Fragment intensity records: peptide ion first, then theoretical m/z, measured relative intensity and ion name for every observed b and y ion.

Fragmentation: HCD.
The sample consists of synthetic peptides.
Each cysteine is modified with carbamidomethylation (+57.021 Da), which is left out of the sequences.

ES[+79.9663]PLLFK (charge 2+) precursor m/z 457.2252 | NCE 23
147.1128: 31 <y1>
294.1812: 100 <y2>
297.0482: 14 <b2>
309.2047: 14 <y5^2>
407.2653: 73 <y3>
507.1851: 3 <b4>
520.3494: 11 <y4>
617.4021: 34 <y5>
620.2691: 2 <b5>
784.4005: 2 <y6>

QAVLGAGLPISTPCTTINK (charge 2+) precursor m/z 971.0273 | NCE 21
147.1128: 2 <y1>
200.1030: 3 <b2>
261.1557: 4 <y2>
299.1714: 14 <b3>
374.2398: 2 <y3>
412.2554: 10 <b4>
469.2769: 4 <b5>
475.2875: 2 <y4>
540.3140: 9 <b6>
576.3351: 1 <y5>
597.3355: 7 <b7>
616.3212: 2 <y11^2>
710.4196: 54 <b8>
765.4033: 6 <y15^2>
821.9453: 7 <y16^2>
833.4186: 22 <y7>
871.4795: 2 <y17^2>
920.5564: 4 <b10>
934.4662: 7 <y8>
1007.5884: 2 <b11>
1021.4983: 11 <y9>
1108.6361: 7 <b12>
1134.5823: 1 <y10>
1231.6351: 100 <y11>
1344.7191: 5 <y12>
1401.7406: 14 <y13>
1472.7777: 4 <y14>
1529.7992: 11 <y15>
1642.8833: 6 <y16>

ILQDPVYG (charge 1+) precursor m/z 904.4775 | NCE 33
227.1754: 45 <b2>
239.1026: 55 <y2>
338.1711: 8 <y3>
355.2340: 24 <b3>
435.2238: 100 <y4>
470.2609: 47 <b4>
550.2507: 12 <y5>
567.3137: 18 <b5>
666.3821: 18 <b6>
678.3093: 2 <y6>
829.4454: 8 <b7>

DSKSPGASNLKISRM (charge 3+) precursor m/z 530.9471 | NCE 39
150.0583: 1 <y1>
203.0663: 5 <b2>
306.1594: 3 <y2>
317.6889: 5 <y5^2>
331.1612: 6 <b3>
374.2309: 2 <y6^2>
393.1915: 27 <y3>
418.1932: 19 <b4>
431.2524: 3 <y7^2>
474.7684: 9 <y8^2>
506.2755: 63 <y4>
510.2870: 10 <y9^2>
538.7977: 23 <y10^2>
572.2675: 3 <b6>
587.3240: 100 <y11^2>
630.8401: 36 <y12^2>
634.3705: 51 <y5>
643.3046: 4 <b7>
694.8876: 1 <y13^2>
730.3366: 1 <b8>
747.4545: 16 <y6>
844.3795: 2 <b9>
861.4975: 13 <y7>
948.5295: 18 <y8>
1019.5667: 7 <y9>
1076.5881: 17 <y10>
1173.6409: 2 <y11>

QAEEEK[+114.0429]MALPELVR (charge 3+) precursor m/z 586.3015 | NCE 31
175.1190: 4 <y1>
200.1030: 3 <b2>
274.1874: 1 <y2>
307.1870: 32 <y5^2>
329.1456: 1 <b3>
363.7291: 3 <y6^2>
387.2714: 7 <y3>
458.1881: 1 <b4>
516.3140: 7 <y4>
585.8368: 1 <y9^2>
587.2308: 2 <b5>
613.3668: 100 <y5>
726.4509: 14 <y6>
797.4880: 15 <y7>
829.3687: 1 <b6>
928.5284: 7 <y8>
1031.4463: 2 <b8>

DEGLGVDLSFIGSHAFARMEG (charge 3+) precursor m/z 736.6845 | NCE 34
245.0768: 79 <b2>
302.0983: 100 <b3>
415.1823: 6 <b4>
459.7162: 4 <y8^2>
472.2038: 6 <b5>
531.7429: 10 <y10^2>
563.2606: 10 <y5>
588.2849: 21 <y11^2>
661.8192: 13 <y12^2>
705.3351: 20 <y13^2>
710.3290: 19 <y6>
761.8772: 25 <y14^2>
781.3661: 25 <y7>
819.3907: 37 <y15^2>
868.9249: 11 <y16^2>
897.4356: 43 <y17^2>
918.4250: 10 <y8>
982.4883: 13 <y19^2>
1005.4571: 11 <y9>
1062.4785: 43 <y10>
1175.5626: 17 <y11>
1322.6310: 7 <y12>

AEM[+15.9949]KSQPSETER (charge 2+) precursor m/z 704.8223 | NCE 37
175.1190: 22 <y1>
201.0870: 20 <b2>
348.1224: 6 <b3>
405.2092: 7 <y3>
531.2647: 8 <y9^2>
604.7824: 4 <y10^2>
621.2839: 8 <y5>
718.3366: 100 <y6>
846.3952: 27 <y7>
933.4272: 87 <y8>
1061.5222: 8 <y9>

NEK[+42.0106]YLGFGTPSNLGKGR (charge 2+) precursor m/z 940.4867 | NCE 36
175.1190: 5 <y1>
232.1404: 4 <y2>
244.0928: 6 <b2>
414.1983: 100 <b3>
417.2568: 13 <y4>
530.3409: 6 <y5>
577.2617: 11 <b4>
828.4686: 43 <y8>
986.5378: 51 <y10>
1133.6062: 25 <y11>
1190.6277: 86 <y12>
1303.7117: 54 <y13>
1466.7750: 26 <y14>
1636.8806: 5 <y15>